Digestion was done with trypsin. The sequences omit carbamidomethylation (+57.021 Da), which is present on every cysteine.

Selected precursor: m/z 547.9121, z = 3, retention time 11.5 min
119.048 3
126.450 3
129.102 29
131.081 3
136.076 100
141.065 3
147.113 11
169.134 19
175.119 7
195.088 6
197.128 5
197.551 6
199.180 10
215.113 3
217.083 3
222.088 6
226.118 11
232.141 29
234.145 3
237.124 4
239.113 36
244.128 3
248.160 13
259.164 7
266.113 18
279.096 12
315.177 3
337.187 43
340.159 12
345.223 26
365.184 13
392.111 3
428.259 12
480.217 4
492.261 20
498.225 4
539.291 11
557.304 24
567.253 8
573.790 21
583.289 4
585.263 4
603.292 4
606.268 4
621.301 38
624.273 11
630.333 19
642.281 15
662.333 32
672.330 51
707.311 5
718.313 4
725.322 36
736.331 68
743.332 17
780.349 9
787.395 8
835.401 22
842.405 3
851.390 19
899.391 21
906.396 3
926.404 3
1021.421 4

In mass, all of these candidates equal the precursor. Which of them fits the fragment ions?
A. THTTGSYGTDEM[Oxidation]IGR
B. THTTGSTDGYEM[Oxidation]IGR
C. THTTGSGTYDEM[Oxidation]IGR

Answer: C
Matched b and y ions per candidate: 12 for A, 10 for B and 15 for C.

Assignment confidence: almost certain
Annotated peaks:
mz,ion
136.08,Y immonium
175.12,y1
215.11,y2-NH3
232.14,y2
239.11,b2
279.10,internal YD
340.16,b3
345.22,y3
392.11,internal DEM[Oxidation]
428.26,y4-CH4SO
480.22,b5-H2O
492.26,y4
498.23,b5
557.30,y5-CH4SO
567.25,b6-H2O
585.26,b6
603.29,y5-H2O
621.30,y5
624.27,b7-H2O
642.28,b7
672.33,y6-CH4SO
718.31,y6-H2O
725.32,b8-H2O
736.33,y6
743.33,b8
899.39,y7
906.40,b9
1021.42,b10